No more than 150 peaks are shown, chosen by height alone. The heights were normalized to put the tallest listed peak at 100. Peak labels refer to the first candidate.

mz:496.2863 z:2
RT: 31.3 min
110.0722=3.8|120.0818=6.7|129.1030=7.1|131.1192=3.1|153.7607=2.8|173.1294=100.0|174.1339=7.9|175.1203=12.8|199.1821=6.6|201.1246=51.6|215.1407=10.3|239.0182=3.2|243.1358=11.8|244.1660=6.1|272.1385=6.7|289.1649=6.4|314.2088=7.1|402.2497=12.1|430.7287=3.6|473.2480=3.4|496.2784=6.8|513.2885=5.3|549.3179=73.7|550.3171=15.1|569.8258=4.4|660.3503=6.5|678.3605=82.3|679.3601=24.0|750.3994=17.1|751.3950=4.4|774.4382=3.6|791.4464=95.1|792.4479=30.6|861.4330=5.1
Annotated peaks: 175.1203 = y1 +R, 289.1649 = y2 +N, 402.2497 = y3 +I, 549.3179 = y4 +F, 678.3605 = y5 +E, 791.4464 = y6 +L, 201.1246 = b2 +SL, 314.2088 = b3 +L, 272.1385 = y2-NH3, 660.3503 = y5-H2O, 173.1294 = a2, 215.1407 = internal LE-CO, 243.1358 = internal LE, 120.0818 = F immonium, 174.1339 = a2 13C, 550.3171 = y4 13C, 679.3601 = y5 13C, 792.4479 = y6 13C
Possible peptides:
1. SLLEFINR (confidence 0.99)
Mods: none; Elemental formula: C45H74N12O13; Error: +8.3 ppm; Share of listed intensity explained: 87%; Backbone bonds with an ion: 6 of 7; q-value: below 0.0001; Species: Acididesulfobacillus acetoxydans; Stretches of unproven order: S1-L2

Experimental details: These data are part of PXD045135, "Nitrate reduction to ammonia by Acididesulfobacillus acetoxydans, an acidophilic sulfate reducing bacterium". The sample was obtained from Acididesulfobacillus acetoxydans. Digestion: trypsin. Data were collected with HCD fragmentation on Orbitrap Exploris 480.